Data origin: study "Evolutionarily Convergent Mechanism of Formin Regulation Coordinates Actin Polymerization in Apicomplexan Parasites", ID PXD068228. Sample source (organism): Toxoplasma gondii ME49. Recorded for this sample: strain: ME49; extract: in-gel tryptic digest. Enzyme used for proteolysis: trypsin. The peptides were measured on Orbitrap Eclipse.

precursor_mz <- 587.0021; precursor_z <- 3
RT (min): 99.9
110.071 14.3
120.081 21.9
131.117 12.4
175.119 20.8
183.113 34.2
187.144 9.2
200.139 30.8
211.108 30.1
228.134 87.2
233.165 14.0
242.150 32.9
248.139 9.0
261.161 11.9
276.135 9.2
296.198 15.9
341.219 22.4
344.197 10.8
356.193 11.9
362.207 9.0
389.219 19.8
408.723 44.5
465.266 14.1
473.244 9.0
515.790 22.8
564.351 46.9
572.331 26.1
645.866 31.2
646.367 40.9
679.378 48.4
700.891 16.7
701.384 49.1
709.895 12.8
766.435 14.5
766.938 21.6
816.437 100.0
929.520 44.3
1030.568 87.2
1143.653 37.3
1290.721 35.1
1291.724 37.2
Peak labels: [(175.119, "y1"), (564.351, "y4"), (679.378, "y5"), (816.437, "y6"), (408.723, "y6 2+"), (929.520, "y7"), (465.266, "y7 2+"), (1030.568, "y8"), (515.790, "y8 2+"), (1143.653, "y9"), (572.331, "y9 2+"), (1290.721, "y10"), (645.866, "y10 2+"), (709.895, "y11 2+"), (766.435, "y12 2+"), (228.134, "b2"), (341.219, "b3"), (700.891, "y11-H2O 2+"), (701.384, "y11-NH3 2+"), (211.108, "b2-NH3"), (200.139, "a2"), (233.165, "int FL-CO"), (242.150, "int LQ"), (248.139, "int QF-CO"), (261.161, "int FL"), (276.135, "int QF"), (344.197, "int FLT-H2O"), (356.193, "int NLQ"), (362.207, "int FLT"), (389.219, "int LQF"), (110.071, "Imm-H"), (120.081, "Imm-F"), (646.367, "y10 2+ M+1"), (766.938, "y12 2+ M+1"), (1291.724, "y10 M+1")]
Interpretation: LNLQFLTIHDYLLR
Chance of being right: 99%
Next best: none found
Molecular formula: C83H131N21O21
Calculated monoisotopic mass: 1757.9828 Da
Precursor mass error: +0.9 ppm
Explained intensity: 93%
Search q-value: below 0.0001
Taxon: Toxoplasma gondii
Observed mass: 1757.984 Da